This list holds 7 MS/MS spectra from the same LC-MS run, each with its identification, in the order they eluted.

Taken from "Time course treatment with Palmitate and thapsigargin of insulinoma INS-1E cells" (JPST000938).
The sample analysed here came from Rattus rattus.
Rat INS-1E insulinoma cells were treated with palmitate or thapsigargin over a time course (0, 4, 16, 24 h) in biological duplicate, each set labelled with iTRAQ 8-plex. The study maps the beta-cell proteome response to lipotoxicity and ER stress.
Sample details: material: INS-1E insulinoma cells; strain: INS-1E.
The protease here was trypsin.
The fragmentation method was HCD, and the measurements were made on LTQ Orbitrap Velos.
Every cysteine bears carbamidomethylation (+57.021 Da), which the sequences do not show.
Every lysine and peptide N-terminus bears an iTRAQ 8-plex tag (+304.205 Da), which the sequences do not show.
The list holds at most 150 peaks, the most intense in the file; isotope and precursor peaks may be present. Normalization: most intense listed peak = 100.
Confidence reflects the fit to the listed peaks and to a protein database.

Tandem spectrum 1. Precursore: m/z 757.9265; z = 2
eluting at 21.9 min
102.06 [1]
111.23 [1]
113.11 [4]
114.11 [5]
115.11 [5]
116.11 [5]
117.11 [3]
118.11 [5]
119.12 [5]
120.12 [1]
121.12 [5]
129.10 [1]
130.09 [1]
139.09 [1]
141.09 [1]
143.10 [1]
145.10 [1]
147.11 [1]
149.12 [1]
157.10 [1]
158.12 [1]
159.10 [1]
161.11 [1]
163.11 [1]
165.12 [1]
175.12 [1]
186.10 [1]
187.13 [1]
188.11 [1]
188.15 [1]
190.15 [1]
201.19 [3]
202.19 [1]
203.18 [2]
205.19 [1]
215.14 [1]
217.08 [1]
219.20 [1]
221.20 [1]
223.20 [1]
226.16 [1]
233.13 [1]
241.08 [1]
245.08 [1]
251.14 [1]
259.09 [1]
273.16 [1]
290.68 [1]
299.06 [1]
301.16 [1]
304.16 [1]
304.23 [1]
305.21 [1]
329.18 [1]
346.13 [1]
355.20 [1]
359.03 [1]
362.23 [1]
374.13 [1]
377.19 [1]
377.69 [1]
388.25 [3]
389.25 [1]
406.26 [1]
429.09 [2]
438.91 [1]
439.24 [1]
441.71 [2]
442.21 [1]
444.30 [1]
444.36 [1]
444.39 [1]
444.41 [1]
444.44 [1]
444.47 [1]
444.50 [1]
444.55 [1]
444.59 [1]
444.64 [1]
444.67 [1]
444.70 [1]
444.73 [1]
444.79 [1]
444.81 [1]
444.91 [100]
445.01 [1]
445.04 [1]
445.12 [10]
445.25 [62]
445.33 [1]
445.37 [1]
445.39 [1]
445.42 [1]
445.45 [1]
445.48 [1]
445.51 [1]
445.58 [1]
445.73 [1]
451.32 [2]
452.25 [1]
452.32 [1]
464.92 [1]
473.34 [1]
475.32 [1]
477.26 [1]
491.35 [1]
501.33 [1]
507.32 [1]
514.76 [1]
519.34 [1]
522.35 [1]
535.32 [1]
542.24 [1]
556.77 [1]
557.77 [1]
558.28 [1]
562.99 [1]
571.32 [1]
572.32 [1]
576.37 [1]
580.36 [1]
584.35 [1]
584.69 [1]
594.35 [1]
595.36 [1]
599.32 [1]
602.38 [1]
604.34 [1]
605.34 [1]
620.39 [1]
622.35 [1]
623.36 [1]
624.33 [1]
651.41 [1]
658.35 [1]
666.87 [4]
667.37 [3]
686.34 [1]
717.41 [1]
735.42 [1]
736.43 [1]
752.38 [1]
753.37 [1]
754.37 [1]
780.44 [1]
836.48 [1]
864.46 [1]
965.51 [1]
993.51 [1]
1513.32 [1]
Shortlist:
1) TLTDEEAK (highly likely)
PTMs: only the fixed ones | Calculated mass: 1513.8449 Da
Labelled peaks: E immonium 102.06; tag reporter 113.11; tag reporter 114.11; tag reporter 115.11; tag reporter 116.11; tag reporter 117.11; tag reporter 118.11; tag reporter 119.12; tag reporter 120.12; tag reporter 121.12; intact tag 305.21; b1 406.26; y5-H2O 2+ 439.24; y1 451.32; y1 13C 452.32; a2 491.35; b2-H2O 501.33; b2 519.34; y2 522.35; b3-H2O 602.38; b3 620.39; y3 651.41; b4-H2O 717.41; b4 735.42; b4 13C 736.43; y4 780.44; a5 836.48; b5 864.46; a6 965.51; b6 993.51

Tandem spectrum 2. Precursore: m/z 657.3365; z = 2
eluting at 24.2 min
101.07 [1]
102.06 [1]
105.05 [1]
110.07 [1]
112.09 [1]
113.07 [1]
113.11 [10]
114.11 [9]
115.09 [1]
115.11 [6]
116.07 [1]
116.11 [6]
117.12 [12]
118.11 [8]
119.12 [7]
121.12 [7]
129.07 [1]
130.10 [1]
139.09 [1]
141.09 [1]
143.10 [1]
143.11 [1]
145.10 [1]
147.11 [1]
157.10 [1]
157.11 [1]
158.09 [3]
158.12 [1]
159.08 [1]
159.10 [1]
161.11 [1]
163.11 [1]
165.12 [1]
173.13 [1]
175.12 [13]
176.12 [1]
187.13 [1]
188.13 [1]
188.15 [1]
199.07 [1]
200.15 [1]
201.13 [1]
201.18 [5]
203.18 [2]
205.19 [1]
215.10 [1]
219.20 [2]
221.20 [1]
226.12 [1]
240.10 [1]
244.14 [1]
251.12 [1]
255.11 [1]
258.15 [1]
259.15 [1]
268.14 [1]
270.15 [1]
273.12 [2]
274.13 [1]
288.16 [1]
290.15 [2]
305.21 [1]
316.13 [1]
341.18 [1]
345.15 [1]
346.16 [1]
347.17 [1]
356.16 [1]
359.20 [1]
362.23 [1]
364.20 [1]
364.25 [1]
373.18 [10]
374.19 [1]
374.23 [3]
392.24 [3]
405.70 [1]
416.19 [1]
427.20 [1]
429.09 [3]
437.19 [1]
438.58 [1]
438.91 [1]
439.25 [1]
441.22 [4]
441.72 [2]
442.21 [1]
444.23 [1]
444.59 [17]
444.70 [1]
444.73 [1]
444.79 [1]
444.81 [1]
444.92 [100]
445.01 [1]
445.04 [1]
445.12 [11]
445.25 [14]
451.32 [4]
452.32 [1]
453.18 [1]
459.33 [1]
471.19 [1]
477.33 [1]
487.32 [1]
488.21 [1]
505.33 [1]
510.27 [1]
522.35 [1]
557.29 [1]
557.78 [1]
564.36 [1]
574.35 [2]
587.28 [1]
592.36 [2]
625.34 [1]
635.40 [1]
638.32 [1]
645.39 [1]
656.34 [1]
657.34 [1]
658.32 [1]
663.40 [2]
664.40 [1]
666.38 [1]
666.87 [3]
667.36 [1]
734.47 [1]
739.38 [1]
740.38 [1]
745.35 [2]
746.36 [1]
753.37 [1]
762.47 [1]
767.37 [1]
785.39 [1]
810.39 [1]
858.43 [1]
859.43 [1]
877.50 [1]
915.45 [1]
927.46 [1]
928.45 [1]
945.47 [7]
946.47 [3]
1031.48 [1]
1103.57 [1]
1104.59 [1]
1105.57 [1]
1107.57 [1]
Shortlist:
1) SLSAVDM[+15.9949]DR (highly likely)
PTMs: oxidation on M7 | Calculated mass: 1312.6600 Da
Labelled peaks: R-NH3 immonium 112.09; tag reporter 113.11; tag reporter 114.11; tag reporter 115.11; tag reporter 116.11; tag reporter 117.12; tag reporter 118.11; tag reporter 119.12; tag reporter 121.12; y1-H2O 157.11; y1-NH3 158.09; y1 175.12; y1 13C 176.12; y2-NH3 273.12; y2-NH3 13C 274.13; y2 290.15; intact tag 305.21; a1 364.25; y3-CH4SO 373.18; y3-CH4SO 13C 374.19; b1 392.24; y3 437.19; a2 477.33; b2-H2O 487.32; y4-CH4SO 488.21; b2 505.33; a3 564.36; b3-H2O 574.35; y5-CH4SO 587.28; b3 592.36; precursor-CH4SO 2+ 625.34; a4 635.40; b4-H2O 645.39; precursor 2+ 657.34; y6-CH4SO 658.32; b4 663.40; b4 13C 664.40; a5 734.47; y7-CH4SO 745.35; y7-CH4SO 13C 746.36; b5 762.47; y8-CH4SO 858.43; y8-CH4SO 13C 859.43; b6 877.50

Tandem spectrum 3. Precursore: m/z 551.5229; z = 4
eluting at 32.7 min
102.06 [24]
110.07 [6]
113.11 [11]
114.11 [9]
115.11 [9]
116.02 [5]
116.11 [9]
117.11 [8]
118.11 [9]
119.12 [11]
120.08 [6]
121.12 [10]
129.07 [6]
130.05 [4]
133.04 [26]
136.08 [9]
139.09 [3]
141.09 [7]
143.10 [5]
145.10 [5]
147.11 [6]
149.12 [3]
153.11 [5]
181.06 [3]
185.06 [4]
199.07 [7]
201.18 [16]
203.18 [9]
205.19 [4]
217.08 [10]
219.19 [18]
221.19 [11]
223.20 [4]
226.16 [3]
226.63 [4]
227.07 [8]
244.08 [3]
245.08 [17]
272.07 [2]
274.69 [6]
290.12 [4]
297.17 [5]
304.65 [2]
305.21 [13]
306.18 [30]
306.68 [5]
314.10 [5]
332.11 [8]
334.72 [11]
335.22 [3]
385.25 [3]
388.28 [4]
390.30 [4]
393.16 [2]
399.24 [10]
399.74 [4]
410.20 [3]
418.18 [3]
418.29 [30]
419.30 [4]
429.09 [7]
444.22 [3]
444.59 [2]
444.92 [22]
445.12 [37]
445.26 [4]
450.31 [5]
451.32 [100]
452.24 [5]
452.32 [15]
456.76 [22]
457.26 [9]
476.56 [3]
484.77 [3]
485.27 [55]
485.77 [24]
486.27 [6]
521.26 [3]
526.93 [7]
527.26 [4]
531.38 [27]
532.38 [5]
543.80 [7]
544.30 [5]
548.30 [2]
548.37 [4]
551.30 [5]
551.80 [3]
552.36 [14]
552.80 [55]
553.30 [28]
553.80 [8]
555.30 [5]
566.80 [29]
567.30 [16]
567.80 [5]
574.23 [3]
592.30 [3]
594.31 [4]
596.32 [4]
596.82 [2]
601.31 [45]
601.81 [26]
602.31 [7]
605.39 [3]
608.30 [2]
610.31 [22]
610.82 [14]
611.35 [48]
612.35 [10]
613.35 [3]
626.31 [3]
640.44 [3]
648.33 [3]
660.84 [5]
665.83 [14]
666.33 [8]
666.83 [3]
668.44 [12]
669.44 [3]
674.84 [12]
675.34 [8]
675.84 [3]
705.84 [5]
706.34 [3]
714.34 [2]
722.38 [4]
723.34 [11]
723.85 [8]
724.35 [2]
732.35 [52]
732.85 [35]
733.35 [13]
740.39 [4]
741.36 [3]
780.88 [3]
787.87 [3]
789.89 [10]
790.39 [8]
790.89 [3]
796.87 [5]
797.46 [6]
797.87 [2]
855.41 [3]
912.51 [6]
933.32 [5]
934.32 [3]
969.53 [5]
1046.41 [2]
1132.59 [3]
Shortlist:
1) IIHEDGYSEDECK (almost certain)
PTMs: only the fixed ones | Calculated mass: 2202.0724 Da
Labelled peaks: E immonium 102.06; H immonium 110.07; tag reporter 113.11; tag reporter 114.11; tag reporter 115.11; tag reporter 116.11; tag reporter 117.11; tag reporter 118.11; tag reporter 119.12; tag reporter 121.12; C(cam) immonium 133.04; Y immonium 136.08; int(SE-H2O) 199.07; int(SE) 217.08; y1 2+ 226.16; int(ED-H2O) 227.07; int(ED) 245.08; intact tag 305.21; y2 2+ 306.18; y2 2+ 13C 306.68; int(SED-H2O) 314.10; int(SED) 332.11; b3 2+ 334.72; b3 2+ 13C 335.22; a1 390.30; b4 2+ 399.24; b4 2+ 13C 399.74; b1 418.29; b1 13C 419.30; y1 451.32; y1 13C 452.32; b5 2+ 456.76; b5 2+ 13C 457.26; b6 2+ 485.27; b6 2+ 13C 485.77; b6 2+ 13C2 486.27; b2 531.38; b2 13C 532.38; b7 2+ 566.80; b7 2+ 13C 567.30; b7 2+ 13C2 567.80; b8-H2O 2+ 601.31; b8-H2O 2+ 13C 601.81; b8-H2O 2+ 13C2 602.31; b8 2+ 610.31; b8 2+ 13C 610.82; y2 611.35; y2 13C 612.35; y2 13C2 613.35; a3 640.44; b9-H2O 2+ 665.83; b9-H2O 2+ 13C 666.33; b9-H2O 2+ 13C2 666.83; b3 668.44; b3 13C 669.44; b9 2+ 674.84; b9 2+ 13C 675.34; b9 2+ 13C2 675.84; y3-H2O 722.38; b10 2+ 732.35; b10 2+ 13C 732.85; b10 2+ 13C2 733.35; y3 740.39; b11-H2O 2+ 787.87; b11 2+ 796.87; y4 855.41; b5 912.51; b6 969.53; b7 1132.59

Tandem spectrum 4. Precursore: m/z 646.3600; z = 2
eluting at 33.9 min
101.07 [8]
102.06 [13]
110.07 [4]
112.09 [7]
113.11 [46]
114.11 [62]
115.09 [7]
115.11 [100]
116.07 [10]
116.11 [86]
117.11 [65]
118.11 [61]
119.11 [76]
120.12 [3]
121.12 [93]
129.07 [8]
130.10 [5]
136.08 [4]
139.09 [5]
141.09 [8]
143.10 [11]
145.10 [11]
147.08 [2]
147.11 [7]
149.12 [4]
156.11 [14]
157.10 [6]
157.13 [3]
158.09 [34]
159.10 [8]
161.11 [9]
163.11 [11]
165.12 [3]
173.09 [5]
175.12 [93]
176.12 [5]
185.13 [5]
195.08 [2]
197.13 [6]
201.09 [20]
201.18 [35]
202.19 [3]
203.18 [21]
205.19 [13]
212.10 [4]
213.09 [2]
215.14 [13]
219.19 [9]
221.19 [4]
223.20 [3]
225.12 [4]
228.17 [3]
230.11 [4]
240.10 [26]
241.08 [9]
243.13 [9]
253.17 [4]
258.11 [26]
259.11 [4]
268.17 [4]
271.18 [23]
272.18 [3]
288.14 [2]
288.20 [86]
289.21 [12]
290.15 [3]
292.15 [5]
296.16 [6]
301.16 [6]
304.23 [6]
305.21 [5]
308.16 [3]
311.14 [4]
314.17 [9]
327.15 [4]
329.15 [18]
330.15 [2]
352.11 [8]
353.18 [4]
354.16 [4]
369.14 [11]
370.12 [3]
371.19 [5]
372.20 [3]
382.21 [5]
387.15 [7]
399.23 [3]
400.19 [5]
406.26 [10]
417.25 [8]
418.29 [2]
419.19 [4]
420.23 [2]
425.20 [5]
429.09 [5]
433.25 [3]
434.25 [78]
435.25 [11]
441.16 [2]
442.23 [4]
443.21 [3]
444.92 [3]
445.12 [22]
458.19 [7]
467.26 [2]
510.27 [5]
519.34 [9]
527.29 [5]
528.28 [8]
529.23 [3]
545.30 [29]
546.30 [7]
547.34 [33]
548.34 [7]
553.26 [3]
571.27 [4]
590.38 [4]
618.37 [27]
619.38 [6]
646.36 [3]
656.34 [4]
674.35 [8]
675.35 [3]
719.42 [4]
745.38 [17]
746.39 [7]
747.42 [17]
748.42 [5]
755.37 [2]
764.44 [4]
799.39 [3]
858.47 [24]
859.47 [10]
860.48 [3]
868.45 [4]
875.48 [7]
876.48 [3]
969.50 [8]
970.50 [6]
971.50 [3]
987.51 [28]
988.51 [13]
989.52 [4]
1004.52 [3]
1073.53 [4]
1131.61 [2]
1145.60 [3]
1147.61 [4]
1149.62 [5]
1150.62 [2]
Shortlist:
1) ELAEQELR (almost certain)
PTMs: only the fixed ones | Calculated mass: 1290.7086 Da
Labelled peaks: Q immonium 101.07; E immonium 102.06; R-NH3 immonium 112.09; tag reporter 113.11; tag reporter 114.11; tag reporter 115.11; tag reporter 116.11; tag reporter 117.11; tag reporter 118.11; tag reporter 119.11; tag reporter 120.12; tag reporter 121.12; int(LA-CO) 157.13; y1-NH3 158.09; int(AE-CO) 173.09; y1 175.12; y1 13C 176.12; int(LA) 185.13; int(AE) 201.09; int(EL-CO) 215.14; int(EL-H2O) 225.12; int(EQ-CO) 230.11; int(EQ-H2O) 240.10; int(EL) 243.13; int(EQ) 258.11; int(EQ) 13C 259.11; y2-NH3 271.18; y2-NH3 13C 272.18; y2 288.20; y2 13C 289.21; int(LAE-H2O) 296.16; intact tag 305.21; int(AEQ-H2O) 311.14; int(LAE) 314.17; int(AEQ) 329.15; int(AEQ) 13C 330.15; int(QEL-H2O) 353.18; int(EQE-H2O) 369.14; int(QEL) 371.19; int(EQE) 387.15; y3-H2O 399.23; a1 406.26; y3 417.25; b1 434.25; b1 13C 435.25; int(LAEQ) 442.23; int(AEQE) 458.19; a2 519.34; y4-H2O 527.29; y4-NH3 528.28; y4 545.30; y4 13C 546.30; b2 547.34; b2 13C 548.34; a3 590.38; b3 618.37; b3 13C 619.38; precursor 2+ 646.36; y5-H2O 656.34; y5 674.35; y5 13C 675.35; a4 719.42; y6 745.38; y6 13C 746.39; b4 747.42; b4 13C 748.42; y7 858.47; y7 13C 859.47; y7 13C2 860.48; b5 875.48; b5 13C 876.48; b6 1004.52

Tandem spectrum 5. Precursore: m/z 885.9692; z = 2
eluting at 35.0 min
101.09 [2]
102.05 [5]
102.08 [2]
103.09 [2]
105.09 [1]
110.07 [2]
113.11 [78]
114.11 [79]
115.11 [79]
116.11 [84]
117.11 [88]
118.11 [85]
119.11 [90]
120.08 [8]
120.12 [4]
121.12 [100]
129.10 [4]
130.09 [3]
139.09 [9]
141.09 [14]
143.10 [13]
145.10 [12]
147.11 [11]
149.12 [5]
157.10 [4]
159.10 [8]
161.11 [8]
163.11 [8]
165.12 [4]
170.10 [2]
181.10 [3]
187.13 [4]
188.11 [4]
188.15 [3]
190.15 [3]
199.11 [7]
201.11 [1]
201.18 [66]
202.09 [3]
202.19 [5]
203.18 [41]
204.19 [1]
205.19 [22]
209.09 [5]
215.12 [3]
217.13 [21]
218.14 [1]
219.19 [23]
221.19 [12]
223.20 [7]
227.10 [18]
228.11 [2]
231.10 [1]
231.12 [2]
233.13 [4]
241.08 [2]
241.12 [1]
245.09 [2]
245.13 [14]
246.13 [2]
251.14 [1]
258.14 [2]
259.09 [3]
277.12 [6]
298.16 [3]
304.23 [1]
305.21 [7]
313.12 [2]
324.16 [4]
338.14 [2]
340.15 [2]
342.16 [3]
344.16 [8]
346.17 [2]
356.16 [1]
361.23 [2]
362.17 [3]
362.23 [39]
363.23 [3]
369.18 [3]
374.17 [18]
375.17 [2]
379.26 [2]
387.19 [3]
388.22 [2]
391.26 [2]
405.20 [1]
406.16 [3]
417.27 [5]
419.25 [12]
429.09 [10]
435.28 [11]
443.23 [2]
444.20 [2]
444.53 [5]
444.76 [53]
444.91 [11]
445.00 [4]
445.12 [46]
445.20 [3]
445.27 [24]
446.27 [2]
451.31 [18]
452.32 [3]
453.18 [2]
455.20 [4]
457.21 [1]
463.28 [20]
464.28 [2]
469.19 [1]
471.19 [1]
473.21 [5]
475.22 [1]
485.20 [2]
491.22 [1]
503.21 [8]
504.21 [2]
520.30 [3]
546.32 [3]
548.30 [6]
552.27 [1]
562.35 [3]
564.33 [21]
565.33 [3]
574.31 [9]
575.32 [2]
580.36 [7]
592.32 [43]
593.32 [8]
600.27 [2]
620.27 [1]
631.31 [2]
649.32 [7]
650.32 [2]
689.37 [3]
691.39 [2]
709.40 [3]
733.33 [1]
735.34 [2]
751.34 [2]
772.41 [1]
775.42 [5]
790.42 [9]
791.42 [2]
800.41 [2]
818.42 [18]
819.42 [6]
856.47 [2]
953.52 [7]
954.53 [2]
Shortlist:
1) GTEPEPFEEK (almost certain)
PTMs: only the fixed ones | Calculated mass: 1769.9297 Da
Labelled peaks: E immonium 102.05; tag reporter 113.11; tag reporter 114.11; tag reporter 115.11; tag reporter 116.11; tag reporter 117.11; tag reporter 118.11; tag reporter 119.11; tag reporter 120.12; tag reporter 121.12; intact tag 305.21; int(PEP) 324.16; int(EPF-H2O) 356.16; b1 362.23; b1 13C 363.23; int(EPF) 374.17; int(EPF) 13C 375.17; int(FEE) 406.16; a2 435.28; b2-H2O 445.27; b2-H2O 13C 446.27; y1 451.31; y1 13C 452.32; b2 463.28; b2 13C 464.28; int(EPFE) 503.21; int(EPFE) 13C 504.21; y2-H2O 562.35; a3 564.33; a3 13C 565.33; b3-H2O 574.31; b3-H2O 13C 575.32; y2 580.36; b3 592.32; b3 13C 593.32; int(PEPFE) 600.27; b4 689.37; y3-H2O 691.39; y3 709.40; a5 790.42; a5 13C 791.42; b5-H2O 800.41; b5 818.42; b5 13C 819.42; y4 856.47; y5 953.52; y5 13C 954.53

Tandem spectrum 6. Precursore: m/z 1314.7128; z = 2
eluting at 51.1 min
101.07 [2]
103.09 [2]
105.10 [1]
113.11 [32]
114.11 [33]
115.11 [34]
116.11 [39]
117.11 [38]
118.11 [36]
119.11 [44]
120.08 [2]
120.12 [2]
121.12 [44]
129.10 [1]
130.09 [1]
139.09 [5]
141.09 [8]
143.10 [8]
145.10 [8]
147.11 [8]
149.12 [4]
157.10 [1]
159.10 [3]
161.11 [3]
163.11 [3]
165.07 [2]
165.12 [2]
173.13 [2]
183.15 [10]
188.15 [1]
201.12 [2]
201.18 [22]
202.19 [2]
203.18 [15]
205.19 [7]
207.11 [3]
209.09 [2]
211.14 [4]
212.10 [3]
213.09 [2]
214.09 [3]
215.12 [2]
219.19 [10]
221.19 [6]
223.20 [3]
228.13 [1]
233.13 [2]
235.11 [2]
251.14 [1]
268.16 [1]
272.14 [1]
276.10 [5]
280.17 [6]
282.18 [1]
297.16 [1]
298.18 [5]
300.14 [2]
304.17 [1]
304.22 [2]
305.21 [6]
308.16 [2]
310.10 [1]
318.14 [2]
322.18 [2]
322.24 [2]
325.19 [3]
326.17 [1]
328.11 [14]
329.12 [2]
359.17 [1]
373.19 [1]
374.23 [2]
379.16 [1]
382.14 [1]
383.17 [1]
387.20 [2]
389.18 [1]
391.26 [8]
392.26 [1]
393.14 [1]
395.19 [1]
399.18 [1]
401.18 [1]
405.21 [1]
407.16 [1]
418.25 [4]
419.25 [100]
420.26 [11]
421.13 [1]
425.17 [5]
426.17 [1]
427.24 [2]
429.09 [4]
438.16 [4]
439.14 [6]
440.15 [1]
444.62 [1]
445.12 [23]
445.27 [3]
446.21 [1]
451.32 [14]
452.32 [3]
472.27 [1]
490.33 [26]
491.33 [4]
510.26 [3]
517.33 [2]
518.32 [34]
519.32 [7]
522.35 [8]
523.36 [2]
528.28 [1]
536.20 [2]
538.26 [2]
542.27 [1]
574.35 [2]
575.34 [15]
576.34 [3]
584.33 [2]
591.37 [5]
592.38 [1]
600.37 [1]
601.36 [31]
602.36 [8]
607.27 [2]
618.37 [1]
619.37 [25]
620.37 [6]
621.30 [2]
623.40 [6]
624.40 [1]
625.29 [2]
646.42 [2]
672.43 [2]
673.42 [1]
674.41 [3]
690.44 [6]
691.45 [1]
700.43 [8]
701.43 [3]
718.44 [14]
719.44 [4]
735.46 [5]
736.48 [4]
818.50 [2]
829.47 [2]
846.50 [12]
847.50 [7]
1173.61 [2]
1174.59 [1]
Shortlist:
1) NVTVQPDDPISFM[+15.9949]QLTAK (almost certain)
PTMs: oxidation on M13 | Calculated mass: 2627.4090 Da
Labelled peaks: Q immonium 101.07; tag reporter 113.11; tag reporter 114.11; tag reporter 115.11; tag reporter 116.11; tag reporter 117.11; tag reporter 118.11; tag reporter 119.11; tag reporter 120.12; tag reporter 121.12; int(VT-CO) 173.13; int(PI-CO) 183.15; int(VT) 201.12; int(SF-CO) 207.11; int(PI) 211.14; int(PD) 213.09; int(VQ) 228.13; int(SF) 235.11; int(M[+15.9949]Q) 276.10; int(PIS-H2O) 280.17; int(PIS) 298.18; intact tag 305.21; int(VQP) 325.19; int(DPI) 326.17; int(PDD) 328.11; int(PDD) 13C 329.12; int(SFM[+15.9949]) 382.14; int(M[+15.9949]QL) 389.18; a1 391.26; a1 13C 392.26; b1 419.25; b1 13C 420.26; int(PDDP) 425.17; int(PDDP) 13C 426.17; y1 451.32; y1 13C 452.32; a2 490.33; a2 13C 491.33; b2 518.32; b2 13C 519.32; y2 522.35; y2 13C 523.36; a3 591.37; a3 13C 592.38; b3-H2O 601.36; b3-H2O 13C 602.36; b3 619.37; b3 13C 620.37; y3 623.40; y3 13C 624.40; int(PDDPIS) 625.29; a4 690.44; a4 13C 691.45; b4-H2O 700.43; b4-H2O 13C 701.43; b4 718.44; b4 13C 719.44; y4 736.48; a5 818.50; b5-NH3 829.47; b5 846.50; b5 13C 847.50; b8 1173.61; b8 13C 1174.59

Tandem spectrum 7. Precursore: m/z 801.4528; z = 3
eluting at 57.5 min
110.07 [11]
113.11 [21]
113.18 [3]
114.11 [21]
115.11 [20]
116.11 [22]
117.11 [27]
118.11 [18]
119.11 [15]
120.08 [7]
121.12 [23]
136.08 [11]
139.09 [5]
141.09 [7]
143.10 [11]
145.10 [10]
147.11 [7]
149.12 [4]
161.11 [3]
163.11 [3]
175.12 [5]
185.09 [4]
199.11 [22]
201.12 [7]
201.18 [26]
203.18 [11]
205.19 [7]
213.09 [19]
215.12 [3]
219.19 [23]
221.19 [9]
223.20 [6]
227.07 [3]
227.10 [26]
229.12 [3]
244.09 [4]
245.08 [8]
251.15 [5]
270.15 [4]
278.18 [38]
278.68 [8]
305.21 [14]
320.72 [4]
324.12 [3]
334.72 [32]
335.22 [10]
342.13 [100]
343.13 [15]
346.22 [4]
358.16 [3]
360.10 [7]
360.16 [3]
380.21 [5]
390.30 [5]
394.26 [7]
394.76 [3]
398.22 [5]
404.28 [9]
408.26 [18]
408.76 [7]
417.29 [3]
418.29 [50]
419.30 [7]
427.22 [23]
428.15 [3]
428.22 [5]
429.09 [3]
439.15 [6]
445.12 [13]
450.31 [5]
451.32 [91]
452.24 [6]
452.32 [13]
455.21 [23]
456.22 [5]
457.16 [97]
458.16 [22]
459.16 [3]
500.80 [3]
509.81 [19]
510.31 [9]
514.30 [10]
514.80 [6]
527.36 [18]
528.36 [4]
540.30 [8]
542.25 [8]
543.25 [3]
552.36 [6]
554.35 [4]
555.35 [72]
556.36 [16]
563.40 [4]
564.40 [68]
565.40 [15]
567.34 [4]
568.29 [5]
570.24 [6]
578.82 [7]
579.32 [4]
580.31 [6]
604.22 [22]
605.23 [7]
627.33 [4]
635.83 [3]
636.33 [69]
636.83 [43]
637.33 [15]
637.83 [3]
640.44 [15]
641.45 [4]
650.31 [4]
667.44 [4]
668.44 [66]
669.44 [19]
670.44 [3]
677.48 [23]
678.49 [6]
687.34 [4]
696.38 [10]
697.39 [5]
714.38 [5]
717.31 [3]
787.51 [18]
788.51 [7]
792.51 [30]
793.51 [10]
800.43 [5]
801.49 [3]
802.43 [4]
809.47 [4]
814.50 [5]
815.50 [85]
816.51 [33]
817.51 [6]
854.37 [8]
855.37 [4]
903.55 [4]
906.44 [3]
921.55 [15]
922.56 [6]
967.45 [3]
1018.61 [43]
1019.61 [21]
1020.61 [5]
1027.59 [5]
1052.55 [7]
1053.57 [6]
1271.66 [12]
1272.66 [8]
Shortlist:
1) LHLFPDEDIPEDILK (almost certain)
PTMs: only the fixed ones | Calculated mass: 2401.3354 Da
Labelled peaks: H immonium 110.07; tag reporter 113.11; tag reporter 114.11; tag reporter 115.11; tag reporter 116.11; tag reporter 117.11; tag reporter 118.11; tag reporter 119.11; tag reporter 121.12; int(PD-CO) 185.09; int(PE-CO) 199.11; int(DI-CO) 201.12; int(PD) 213.09; int(DE-H2O) 227.07; int(PE) 227.10; int(DI) 229.12; int(DE) 245.08; int(HL) 251.15; b2 2+ 278.18; b2 2+ 13C 278.68; intact tag 305.21; int(PDE-H2O) 324.12; b3 2+ 334.72; b3 2+ 13C 335.22; int(PDE) 342.13; int(PDE) 13C 343.13; int(EDI) 358.16; int(DED) 360.10; int(FPD) 360.16; a1 390.30; int(HLF) 398.22; b4 2+ 408.26; b4 2+ 13C 408.76; b1 418.29; b1 13C 419.30; y1 451.32; y1 13C 452.32; int(EDIP) 455.21; int(EDIP) 13C 456.22; int(PDED) 457.16; int(PDED) 13C 458.16; int(PDED) 13C2 459.16; y6-H2O 2+ 500.80; y6 2+ 509.81; y6 2+ 13C 510.31; b6 2+ 514.30; b6 2+ 13C 514.80; a2 527.36; a2 13C 528.36; b2 555.35; b2 13C 556.36; y2 564.40; y2 13C 565.40; int(PEDIL) 568.29; int(PDEDI) 570.24; b7 2+ 578.82; b7 2+ 13C 579.32; b8-H2O 2+ 627.33; b8 2+ 636.33; b8 2+ 13C 636.83; b8 2+ 13C2 637.33; b8 2+ 13C3 637.83; a3 640.44; a3 13C 641.45; b3 668.44; b3 13C 669.44; b3 13C2 670.44; y3 677.48; y3 13C 678.49; a4 787.51; a4 13C 788.51; y4 792.51; y4 13C 793.51; b4 815.50; b4 13C 816.51; b4 13C2 817.51; y5-H2O 903.55; y5 921.55; y5 13C 922.56; y6 1018.61; y6 13C 1019.61; y6 13C2 1020.61; b6 1027.59; b8 1271.66; b8 13C 1272.66